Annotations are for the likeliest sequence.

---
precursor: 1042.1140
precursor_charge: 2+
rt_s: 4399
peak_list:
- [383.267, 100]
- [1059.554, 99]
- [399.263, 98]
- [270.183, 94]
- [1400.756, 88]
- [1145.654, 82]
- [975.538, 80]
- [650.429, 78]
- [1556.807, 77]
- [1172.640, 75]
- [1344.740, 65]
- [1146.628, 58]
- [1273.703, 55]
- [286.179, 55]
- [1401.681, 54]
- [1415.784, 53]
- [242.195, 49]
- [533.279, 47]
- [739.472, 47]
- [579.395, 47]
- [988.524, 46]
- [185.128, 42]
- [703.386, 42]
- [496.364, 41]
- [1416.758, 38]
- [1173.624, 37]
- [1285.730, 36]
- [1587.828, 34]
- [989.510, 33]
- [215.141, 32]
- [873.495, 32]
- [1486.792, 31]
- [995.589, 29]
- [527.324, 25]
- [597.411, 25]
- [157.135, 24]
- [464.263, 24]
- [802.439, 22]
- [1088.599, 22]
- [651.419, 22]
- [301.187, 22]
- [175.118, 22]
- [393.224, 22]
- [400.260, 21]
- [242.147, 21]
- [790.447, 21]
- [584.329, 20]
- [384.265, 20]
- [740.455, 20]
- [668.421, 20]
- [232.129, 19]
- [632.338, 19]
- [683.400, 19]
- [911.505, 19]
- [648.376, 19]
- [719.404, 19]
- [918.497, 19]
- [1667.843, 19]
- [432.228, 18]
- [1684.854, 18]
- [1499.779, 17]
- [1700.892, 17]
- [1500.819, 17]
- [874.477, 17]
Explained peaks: 175.12 [y1 +R], 393.22 [y3 +FA], 464.26 [y4 +A], 648.38 [y6 +AL], 790.45 [y8 +AA], 975.54 [y10 +GQ], 1145.65 [y12 +GI], 1273.70 [y13 +Q], 1344.74 [y14 +A], 1415.78 [y15 +A], 1486.79 [y16 +A], 270.18 [b2 +[+57.0215]-VI], 383.27 [b3 +I], 668.42 [b6 +LTA], 739.47 [b7 +A], 995.59 [b10 +AQG], 579.40 [b5-H2O], 650.43 [b6-H2O], 286.18 [internal-LTA], 399.26 [internal-ILTA]
Potential peptides:
* [+57.0215]-VIILTAAAQGIGQAAALAFAR (confidence 0.65)
* another sequence or form (confidence 0.35)

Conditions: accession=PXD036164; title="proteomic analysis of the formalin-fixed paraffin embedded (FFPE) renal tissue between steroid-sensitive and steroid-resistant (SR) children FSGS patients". Organism(s): Homo sapiens. Recorded for this sample: material: kidney biopsy, formalin-fixed paraffin-embedded; clinical group: focal segmental glomerulosclerosis (children). The proteins were cleaved with trypsin. Mass spectrometer: Q Exactive HF. Fragmentation method: HCD.